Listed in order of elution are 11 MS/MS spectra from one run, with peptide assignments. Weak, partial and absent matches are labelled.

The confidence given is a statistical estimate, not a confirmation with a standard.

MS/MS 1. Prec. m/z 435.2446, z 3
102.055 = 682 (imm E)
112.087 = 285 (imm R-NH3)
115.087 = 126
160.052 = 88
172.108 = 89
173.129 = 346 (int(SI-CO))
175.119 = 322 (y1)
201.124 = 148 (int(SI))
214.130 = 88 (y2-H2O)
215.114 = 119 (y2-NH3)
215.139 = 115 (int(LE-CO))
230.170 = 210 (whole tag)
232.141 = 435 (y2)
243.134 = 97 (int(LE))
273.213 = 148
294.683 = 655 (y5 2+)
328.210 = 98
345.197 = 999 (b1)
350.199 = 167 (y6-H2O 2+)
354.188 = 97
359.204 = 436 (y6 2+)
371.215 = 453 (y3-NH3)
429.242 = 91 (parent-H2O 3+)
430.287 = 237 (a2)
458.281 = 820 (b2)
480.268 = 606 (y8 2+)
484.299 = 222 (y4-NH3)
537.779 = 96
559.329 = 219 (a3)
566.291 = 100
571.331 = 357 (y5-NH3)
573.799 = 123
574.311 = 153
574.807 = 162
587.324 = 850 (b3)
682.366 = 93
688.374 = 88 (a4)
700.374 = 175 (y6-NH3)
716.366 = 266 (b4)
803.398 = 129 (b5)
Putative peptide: (tmt)-DLEESIRGR (very strong, 99%)
Theoretical neutral mass: 1302.7095 Da; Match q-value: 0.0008

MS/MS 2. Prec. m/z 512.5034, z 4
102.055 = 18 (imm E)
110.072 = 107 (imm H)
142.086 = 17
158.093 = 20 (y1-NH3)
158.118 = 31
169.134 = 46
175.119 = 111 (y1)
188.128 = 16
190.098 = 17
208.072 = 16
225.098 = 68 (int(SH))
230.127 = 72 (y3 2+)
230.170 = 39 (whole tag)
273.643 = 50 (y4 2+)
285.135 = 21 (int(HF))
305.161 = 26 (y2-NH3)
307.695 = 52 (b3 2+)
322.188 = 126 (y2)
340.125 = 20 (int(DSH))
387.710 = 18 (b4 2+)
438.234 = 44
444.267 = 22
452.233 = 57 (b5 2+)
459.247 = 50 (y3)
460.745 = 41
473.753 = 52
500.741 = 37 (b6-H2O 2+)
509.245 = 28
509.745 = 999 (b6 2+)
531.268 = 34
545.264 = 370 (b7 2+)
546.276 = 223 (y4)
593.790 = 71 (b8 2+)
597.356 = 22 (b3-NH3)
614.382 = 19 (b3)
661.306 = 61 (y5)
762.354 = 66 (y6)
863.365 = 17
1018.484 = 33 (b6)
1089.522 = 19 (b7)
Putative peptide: (tmt)-LRDC(cam)EDAPVTDSHFR (very strong, 99%)
Theoretical neutral mass: 2045.9792 Da; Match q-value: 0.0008

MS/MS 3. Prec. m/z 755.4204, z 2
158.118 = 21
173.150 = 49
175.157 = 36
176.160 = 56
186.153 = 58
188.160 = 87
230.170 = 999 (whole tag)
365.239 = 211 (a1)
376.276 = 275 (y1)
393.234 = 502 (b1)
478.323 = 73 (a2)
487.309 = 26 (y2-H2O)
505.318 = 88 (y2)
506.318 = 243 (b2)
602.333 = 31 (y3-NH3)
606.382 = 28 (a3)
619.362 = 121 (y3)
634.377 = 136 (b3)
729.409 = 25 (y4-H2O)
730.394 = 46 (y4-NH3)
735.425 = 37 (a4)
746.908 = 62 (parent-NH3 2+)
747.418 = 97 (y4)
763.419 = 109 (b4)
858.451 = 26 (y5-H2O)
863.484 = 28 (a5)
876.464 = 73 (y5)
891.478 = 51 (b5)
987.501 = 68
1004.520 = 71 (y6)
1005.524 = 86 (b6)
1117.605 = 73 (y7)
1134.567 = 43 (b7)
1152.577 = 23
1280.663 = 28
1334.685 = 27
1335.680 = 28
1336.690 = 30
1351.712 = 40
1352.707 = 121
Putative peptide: (tmt)-YIQEQNEK(tmt) (very strong, 99%)
Theoretical neutral mass: 1508.8241 Da; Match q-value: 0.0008

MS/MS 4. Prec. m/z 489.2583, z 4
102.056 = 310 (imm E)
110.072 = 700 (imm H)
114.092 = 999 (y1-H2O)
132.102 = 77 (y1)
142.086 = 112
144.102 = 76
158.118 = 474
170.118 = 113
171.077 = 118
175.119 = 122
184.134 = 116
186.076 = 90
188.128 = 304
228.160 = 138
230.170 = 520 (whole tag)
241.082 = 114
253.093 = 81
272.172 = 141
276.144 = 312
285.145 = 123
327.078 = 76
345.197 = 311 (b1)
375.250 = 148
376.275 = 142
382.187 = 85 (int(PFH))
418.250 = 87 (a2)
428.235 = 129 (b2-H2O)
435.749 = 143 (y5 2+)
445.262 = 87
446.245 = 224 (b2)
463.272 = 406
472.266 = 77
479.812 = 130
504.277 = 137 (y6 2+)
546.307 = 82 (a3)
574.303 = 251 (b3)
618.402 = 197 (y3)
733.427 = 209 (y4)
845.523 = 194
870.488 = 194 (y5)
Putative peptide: (tmt)-DTQEPFHHDK(tmt)EL (very strong, 99%)
Theoretical neutral mass: 1952.9998 Da; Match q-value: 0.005

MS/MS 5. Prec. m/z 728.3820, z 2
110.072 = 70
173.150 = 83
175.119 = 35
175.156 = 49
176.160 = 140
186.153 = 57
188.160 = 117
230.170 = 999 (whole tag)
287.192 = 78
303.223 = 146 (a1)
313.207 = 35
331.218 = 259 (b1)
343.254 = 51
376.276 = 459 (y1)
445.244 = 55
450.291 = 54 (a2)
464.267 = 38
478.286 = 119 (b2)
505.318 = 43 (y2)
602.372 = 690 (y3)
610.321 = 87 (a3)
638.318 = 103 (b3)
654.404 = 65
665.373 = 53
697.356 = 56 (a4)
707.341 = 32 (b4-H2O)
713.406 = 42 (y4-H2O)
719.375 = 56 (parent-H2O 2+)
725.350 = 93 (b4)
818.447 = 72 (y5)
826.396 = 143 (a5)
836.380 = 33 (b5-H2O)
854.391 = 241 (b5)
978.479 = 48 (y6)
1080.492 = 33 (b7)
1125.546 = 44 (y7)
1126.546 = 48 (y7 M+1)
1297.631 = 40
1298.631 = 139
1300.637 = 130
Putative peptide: (tmt)-TFC(cam)SEPEK(tmt) (very strong, 99%)
Theoretical neutral mass: 1454.7481 Da; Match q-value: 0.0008

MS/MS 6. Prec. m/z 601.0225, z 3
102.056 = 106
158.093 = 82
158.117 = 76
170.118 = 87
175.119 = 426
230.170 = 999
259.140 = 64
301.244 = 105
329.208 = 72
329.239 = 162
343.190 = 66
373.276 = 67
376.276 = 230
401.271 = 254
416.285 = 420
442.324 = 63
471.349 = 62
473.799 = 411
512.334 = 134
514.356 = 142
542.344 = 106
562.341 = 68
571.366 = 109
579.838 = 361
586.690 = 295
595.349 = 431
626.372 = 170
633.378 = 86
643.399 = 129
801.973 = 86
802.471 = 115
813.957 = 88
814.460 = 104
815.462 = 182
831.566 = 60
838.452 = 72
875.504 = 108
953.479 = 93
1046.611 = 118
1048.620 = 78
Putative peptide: unassigned

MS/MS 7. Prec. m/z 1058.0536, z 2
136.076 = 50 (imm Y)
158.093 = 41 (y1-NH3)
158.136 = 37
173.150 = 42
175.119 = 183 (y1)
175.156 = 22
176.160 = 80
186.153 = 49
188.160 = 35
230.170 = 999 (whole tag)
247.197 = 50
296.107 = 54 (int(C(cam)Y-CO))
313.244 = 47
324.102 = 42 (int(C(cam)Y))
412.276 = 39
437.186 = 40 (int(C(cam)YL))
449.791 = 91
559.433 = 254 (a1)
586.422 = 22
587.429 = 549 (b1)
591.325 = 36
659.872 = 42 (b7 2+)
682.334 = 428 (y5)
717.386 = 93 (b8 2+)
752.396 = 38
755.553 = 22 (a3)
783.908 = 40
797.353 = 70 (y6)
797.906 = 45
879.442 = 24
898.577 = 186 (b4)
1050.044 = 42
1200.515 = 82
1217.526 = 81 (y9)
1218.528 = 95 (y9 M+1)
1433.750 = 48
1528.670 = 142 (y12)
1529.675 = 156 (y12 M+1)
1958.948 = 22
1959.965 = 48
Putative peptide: (tmt)-K(tmt)PVDQYEDC(cam)YLAR (strong, 90%)
Theoretical neutral mass: 2114.0872 Da; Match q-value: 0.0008

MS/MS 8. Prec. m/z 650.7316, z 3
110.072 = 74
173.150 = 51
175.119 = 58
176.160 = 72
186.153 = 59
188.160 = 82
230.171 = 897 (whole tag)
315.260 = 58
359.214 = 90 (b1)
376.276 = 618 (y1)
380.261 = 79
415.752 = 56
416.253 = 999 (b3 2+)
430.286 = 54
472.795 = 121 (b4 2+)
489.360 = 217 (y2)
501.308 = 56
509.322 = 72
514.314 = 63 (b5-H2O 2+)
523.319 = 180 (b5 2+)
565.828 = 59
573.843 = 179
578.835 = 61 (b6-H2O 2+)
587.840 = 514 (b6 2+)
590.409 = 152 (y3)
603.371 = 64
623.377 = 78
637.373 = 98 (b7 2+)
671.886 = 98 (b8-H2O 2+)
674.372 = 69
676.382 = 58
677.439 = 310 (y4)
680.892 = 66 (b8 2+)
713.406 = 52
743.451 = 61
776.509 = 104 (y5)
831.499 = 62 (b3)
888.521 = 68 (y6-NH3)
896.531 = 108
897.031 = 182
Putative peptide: (tmt)-EK(tmt)DLTEVSTLK(tmt) (very strong, 99%)
Theoretical neutral mass: 1949.1653 Da; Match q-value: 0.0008

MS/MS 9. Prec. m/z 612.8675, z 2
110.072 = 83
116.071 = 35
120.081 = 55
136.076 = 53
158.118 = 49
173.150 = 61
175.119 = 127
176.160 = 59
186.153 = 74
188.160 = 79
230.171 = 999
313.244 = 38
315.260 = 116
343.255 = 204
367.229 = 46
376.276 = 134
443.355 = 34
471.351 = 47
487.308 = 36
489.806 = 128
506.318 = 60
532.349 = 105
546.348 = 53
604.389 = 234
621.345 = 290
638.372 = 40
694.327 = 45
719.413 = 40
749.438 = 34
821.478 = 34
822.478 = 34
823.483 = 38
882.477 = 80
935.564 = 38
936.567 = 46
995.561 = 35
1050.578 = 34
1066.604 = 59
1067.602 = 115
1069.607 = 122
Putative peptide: not identified

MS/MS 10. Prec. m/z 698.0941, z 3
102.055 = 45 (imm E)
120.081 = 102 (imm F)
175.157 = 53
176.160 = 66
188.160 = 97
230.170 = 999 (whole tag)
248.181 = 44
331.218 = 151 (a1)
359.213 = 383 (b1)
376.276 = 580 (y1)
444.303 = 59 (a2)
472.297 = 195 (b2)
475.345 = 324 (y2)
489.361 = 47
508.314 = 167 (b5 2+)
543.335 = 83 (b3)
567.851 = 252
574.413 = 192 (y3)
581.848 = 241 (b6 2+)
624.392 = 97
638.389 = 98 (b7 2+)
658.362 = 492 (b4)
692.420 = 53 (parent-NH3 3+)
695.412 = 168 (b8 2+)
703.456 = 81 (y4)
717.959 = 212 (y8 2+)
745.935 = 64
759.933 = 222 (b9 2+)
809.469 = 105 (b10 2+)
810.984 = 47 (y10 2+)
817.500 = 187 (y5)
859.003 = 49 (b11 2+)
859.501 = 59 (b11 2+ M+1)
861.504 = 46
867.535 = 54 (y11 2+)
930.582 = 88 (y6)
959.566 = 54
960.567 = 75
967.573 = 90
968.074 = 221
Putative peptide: (tmt)-EIADK(tmt)FINEVVK(tmt) (very strong, 99%)
Theoretical neutral mass: 2091.2548 Da; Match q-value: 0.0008

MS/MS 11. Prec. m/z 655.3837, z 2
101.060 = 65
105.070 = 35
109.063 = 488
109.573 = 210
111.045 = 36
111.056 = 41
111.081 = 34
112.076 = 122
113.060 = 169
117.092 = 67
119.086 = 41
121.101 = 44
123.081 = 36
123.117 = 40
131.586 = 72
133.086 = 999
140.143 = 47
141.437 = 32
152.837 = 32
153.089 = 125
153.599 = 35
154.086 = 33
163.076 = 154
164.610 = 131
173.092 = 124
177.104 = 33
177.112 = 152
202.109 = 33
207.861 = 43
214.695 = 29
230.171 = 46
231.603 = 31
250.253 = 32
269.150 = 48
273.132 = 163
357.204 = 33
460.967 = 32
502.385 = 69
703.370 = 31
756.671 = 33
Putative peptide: unknown

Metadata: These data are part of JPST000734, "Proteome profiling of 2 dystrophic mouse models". This one is from Mus musculus. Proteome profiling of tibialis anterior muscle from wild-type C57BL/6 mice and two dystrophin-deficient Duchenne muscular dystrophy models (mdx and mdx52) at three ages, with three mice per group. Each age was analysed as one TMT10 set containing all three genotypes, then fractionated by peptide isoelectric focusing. The sample: strain: C57BL/6 background; material: tibialis anterior muscle; health: mixed: healthy and Duchenne muscular dystrophy models; time: 16 weeks of age; multiplexed genotypes: wild type, mdx, mdx52 (3 mice each); fraction: IEF fraction 59. Proteins were cut into peptides with trypsin. Run on Q Exactive, fragmented with HCD.